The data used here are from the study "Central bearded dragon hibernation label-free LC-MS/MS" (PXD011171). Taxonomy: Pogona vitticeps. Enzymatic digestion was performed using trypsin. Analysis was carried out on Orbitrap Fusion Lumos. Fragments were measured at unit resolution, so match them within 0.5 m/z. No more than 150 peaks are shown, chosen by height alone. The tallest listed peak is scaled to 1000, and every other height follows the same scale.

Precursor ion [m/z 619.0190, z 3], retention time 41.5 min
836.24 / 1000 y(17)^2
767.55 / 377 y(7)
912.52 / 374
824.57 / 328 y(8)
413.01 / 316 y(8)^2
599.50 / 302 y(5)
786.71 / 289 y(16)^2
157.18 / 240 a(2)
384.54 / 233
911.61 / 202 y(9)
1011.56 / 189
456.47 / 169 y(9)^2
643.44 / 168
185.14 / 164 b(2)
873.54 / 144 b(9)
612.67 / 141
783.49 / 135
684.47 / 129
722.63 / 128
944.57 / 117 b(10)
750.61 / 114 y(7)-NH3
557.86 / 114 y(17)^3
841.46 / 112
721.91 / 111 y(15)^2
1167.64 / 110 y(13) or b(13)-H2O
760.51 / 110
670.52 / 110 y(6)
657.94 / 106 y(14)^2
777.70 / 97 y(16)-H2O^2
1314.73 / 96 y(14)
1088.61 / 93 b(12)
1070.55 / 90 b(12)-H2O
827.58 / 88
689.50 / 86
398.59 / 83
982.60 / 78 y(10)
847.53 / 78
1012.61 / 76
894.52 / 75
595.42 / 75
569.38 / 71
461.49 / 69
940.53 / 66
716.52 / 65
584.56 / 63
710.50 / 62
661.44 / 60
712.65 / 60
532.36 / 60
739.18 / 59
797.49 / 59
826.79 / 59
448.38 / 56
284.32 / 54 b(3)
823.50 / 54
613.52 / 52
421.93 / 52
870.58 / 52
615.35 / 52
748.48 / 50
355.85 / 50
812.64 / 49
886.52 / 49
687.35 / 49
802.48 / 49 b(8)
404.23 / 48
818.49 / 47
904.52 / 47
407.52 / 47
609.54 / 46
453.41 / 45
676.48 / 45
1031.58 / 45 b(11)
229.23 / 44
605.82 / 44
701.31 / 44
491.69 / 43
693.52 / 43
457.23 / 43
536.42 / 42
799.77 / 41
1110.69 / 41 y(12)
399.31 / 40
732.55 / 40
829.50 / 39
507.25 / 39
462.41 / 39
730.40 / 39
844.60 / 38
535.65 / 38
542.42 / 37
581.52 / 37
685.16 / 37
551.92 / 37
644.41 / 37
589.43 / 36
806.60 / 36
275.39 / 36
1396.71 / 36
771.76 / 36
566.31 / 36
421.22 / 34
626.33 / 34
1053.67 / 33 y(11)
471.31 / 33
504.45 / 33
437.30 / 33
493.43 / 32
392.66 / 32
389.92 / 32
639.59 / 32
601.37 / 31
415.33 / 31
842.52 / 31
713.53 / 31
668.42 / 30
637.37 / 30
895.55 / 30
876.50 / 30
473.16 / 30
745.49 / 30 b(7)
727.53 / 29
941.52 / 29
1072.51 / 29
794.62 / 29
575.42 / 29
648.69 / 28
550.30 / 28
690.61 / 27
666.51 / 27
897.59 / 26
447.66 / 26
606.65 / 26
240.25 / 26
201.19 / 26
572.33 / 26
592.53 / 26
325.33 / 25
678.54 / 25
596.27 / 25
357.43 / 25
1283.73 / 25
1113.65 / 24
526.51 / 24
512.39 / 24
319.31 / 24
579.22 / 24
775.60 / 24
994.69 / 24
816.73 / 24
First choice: AIVEKFGGAASGPAPNIKK (0.99)
PTMs: none
Elemental formula: C84H139N23O24
Explained intensity: 44%
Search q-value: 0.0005
Source protein: Smoothelin-like protein 1 isoform X1 (SMTNL1, A0ABM5F7Z4)
Protein positions: 319-337
Residues whose order the peaks leave open: A1-I2, F6-G7, P15-K19